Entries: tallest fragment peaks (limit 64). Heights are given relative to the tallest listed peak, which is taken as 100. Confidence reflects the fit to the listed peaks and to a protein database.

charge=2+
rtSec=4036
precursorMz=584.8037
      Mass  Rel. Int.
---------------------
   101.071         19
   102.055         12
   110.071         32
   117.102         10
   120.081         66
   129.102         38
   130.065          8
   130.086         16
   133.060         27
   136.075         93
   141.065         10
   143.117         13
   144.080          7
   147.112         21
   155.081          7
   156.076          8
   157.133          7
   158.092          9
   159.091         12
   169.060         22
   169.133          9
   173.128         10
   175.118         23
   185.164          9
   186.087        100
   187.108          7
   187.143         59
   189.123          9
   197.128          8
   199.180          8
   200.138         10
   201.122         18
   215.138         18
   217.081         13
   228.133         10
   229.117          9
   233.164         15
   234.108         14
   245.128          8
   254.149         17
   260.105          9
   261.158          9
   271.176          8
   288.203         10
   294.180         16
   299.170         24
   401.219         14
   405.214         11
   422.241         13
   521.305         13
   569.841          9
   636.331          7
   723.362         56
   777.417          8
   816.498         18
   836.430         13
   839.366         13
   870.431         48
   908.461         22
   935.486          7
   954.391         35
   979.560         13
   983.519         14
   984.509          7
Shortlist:
1) ANLFSDVQFK - 0.99
PTMs: none
Formula: C54H81N13O16
Matched intensity: 41%
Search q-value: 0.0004
Protein match: X-ray repair cross-complementing protein 6 (XRCC6, P12956)
Measured neutral mass: 1167.593 Da
Fragment matches: y1+ (147.112), y2+ (294.180), y3+ (422.241), y4+ (521.305), y5+ (636.331), y6+ (723.362), y7+ (870.431), y8+ (983.519), b2+ (186.087), b3+ (299.170), y1-H2O+ (129.102), y1-NH3+ (130.086), y3-NH3+ (405.214), b2-NH3+ (169.060), a2+ (158.092), a3+ (271.176), immonium Q (101.071), immonium F (120.081)

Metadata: Source organism: Homo sapiens. The sample: material: cells; treatment: bait: FLAG-S-USP46; extract: tandem affinity purification (anti-FLAG then S-protein). For digestion, trypsin was used. The fragmentation method was HCD, and the measurements were made on Q Exactive.